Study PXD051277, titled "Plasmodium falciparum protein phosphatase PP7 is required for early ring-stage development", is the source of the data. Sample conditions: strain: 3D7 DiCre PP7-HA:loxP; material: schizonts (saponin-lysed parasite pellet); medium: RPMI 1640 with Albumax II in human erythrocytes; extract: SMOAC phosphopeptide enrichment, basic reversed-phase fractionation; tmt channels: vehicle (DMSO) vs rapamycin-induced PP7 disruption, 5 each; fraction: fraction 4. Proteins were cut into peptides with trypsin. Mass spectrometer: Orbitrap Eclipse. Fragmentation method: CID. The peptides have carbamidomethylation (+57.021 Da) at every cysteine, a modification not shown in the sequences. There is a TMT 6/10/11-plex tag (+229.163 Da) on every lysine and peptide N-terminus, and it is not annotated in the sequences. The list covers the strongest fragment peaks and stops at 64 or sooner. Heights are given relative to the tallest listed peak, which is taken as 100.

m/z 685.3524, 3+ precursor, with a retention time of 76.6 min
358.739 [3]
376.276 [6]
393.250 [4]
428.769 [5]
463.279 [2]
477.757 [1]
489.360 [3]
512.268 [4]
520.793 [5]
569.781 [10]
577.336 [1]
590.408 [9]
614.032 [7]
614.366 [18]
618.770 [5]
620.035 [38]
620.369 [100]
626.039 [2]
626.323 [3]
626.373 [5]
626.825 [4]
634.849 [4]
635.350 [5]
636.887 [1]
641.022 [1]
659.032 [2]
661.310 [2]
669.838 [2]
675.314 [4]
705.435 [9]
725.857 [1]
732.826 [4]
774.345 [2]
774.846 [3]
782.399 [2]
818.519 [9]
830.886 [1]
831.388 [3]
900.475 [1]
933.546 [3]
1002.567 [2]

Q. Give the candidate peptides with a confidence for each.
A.
  KES(ph)AS(ph)DIDTIK: 0.99

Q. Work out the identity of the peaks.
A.
- b2^2+, 358.739
- y1, 376.276
- b3-H3PO4^2+, 393.250
- b4-H3PO4^2+, 428.769
- b4^2+, 477.757
- y2, 489.360
- b5-H3PO4^2+, 512.268
- b6-H3PO4^2+, 569.781
- y3, 590.408
- b6^2+, 618.770
- b7-H3PO4^2+, 626.323
- b7-H3PO4^2+ M+1, 626.825
- b7^2+, 675.314
- y4, 705.435
- b8^2+, 732.826
- b9-H2O^2+, 774.345
- b9-H2O^2+ M+1, 774.846
- y5, 818.519
- b10-H2O^2+, 830.886
- b10-H2O^2+ M+1, 831.388
- y6, 933.546
- y7-H3PO4, 1002.567

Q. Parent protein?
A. Uncharacterized protein (PF3D7_0706500, C0H4L6), residues 648 to 658.

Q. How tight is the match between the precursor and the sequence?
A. From the calculated m/z, 685.3524, an error of 0.0 ppm follows.

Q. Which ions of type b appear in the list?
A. b2, b4, b6, b7 and b8.